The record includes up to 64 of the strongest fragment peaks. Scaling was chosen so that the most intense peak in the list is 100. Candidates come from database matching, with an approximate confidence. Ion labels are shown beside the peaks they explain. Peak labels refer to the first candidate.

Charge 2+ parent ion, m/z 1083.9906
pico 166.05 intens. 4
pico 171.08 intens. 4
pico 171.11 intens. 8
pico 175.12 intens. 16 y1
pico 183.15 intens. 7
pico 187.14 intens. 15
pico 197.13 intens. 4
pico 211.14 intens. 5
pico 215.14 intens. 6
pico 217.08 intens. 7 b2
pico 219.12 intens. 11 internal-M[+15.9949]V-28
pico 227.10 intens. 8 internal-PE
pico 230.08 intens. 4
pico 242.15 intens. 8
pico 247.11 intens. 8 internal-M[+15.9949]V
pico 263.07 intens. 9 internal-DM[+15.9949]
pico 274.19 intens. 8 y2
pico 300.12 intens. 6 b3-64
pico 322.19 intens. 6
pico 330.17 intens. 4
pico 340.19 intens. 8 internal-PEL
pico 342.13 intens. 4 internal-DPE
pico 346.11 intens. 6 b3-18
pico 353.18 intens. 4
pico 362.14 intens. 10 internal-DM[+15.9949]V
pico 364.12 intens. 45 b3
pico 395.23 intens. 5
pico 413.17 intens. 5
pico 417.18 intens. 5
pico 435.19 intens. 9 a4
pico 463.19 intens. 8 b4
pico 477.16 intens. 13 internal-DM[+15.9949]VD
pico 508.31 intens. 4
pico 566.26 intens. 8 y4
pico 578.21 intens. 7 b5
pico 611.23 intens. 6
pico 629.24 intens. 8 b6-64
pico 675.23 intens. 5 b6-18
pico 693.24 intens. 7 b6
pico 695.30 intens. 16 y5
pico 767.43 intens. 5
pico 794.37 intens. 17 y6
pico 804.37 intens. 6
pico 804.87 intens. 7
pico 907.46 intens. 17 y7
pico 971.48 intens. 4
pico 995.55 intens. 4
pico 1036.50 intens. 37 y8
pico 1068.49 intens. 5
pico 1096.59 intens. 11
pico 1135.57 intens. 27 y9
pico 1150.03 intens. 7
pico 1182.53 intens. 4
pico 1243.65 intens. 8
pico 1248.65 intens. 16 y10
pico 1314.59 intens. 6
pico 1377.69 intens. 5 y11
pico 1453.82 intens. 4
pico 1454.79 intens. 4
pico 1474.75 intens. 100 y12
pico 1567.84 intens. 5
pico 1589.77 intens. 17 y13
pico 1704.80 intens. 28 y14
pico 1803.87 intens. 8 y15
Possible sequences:
  TDM[+15.9949]VDDPELVELVEM[+31.9898]EVR [highly likely]
Modified residues: oxidation on M3 and dioxidation on M15
Monoisotopic mass: 2165.9708 Da
Intensity explained: 73%
Protein's organism: Coprothermobacter proteolyticus
Observed mass: 2165.967 Da
Order taken from the database: T1-D2, M15-E16

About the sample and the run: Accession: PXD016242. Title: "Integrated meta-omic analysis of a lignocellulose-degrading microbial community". The sample: organism: SEM1b microbial consortium (Ruminiclostridium thermocellum, Coprothermobacter proteolyticus, Methanothermobacter thermautotrophicus and others); material: cells from culture; medium: spruce cellulose medium; time: 23 h. Cleaved with trypsin. Instrument: Q Exactive, HCD.